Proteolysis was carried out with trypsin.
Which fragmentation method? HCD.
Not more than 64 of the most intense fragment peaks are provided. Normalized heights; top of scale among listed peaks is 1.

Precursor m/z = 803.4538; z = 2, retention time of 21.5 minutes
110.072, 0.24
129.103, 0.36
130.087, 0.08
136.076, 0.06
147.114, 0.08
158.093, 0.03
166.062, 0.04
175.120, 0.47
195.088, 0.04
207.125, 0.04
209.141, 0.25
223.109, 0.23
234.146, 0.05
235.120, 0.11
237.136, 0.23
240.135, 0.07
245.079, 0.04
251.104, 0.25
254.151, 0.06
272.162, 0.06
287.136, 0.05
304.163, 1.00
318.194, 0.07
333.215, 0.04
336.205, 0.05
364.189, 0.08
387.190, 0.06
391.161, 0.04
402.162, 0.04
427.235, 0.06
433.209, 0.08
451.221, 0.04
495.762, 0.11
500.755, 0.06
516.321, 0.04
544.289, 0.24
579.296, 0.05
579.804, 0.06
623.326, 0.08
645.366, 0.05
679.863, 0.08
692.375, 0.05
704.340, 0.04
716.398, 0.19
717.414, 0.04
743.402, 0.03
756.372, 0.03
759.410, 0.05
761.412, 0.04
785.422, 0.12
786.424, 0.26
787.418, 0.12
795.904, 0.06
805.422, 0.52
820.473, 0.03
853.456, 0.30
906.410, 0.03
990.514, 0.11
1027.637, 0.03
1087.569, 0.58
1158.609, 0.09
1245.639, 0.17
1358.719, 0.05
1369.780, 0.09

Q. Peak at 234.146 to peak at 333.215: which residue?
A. Taking the difference yields 99.069, in agreement with valine (V), residue mass 99.068.

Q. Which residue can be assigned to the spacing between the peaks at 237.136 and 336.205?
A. The step is 99.069; valine (V) has residue mass 99.068 and matches it.

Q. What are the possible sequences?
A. HVVQDLKPEVQVSK
Probability: 0.99

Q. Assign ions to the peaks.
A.
y1-H2O+: 129.103
a2+: 209.141
imm. H: 110.072
b2+: 237.136
y12+: 1369.780
y1+: 147.114
y1-NH3+: 130.087
b3-H2O+: 318.194
b5+: 579.296
b3+: 336.205
b6+: 692.375
y2+: 234.146
y3+: 333.215
b7+: 820.473

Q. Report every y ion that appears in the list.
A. y1, y2, y3 and y12.

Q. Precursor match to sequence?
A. The m/z calculates to 803.4516, so the error is +2.8 ppm.

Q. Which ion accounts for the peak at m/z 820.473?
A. Peak m/z 820.473 -> b7+: the first 7 residues (HVVQDLK), charge 1+.